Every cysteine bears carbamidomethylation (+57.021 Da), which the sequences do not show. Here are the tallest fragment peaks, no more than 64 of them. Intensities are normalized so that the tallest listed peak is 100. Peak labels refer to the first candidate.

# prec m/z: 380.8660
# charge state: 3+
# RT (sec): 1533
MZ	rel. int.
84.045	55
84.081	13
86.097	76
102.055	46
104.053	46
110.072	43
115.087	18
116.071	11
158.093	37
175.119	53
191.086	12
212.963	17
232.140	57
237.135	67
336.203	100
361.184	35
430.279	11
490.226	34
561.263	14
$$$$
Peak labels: 175.119 y1 +R, 232.140 y2 +G, 361.184 y3 +E, 490.226 y4 +E, 561.263 y5 +A, 237.135 b2 +VH, 336.203 b3 +V, 158.093 y1-NH3, 84.045 imm. E-H2O, 86.097 imm. L/I, 102.055 imm. E, 104.053 imm. M, 110.072 imm. H
Candidates:
1) VHVIMAEEGR, near certain
Modifications: none | Precursor error: +0.4 ppm | Share of listed intensity explained: 89% | Bonds covered: 7 of 9 | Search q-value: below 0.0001 | Observed mass: 1139.576 Da | Order not shown by the fragments: V1-H2, I4-M5

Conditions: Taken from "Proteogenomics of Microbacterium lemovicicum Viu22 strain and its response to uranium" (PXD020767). Source species: Microbacterium sp. LEw-1055. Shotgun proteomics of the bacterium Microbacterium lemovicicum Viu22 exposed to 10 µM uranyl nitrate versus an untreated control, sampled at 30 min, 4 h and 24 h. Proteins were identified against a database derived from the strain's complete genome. Conditions of this sample: strain: Viu22. The enzyme used for digestion was trypsin. Spectra were acquired on Q Exactive HF.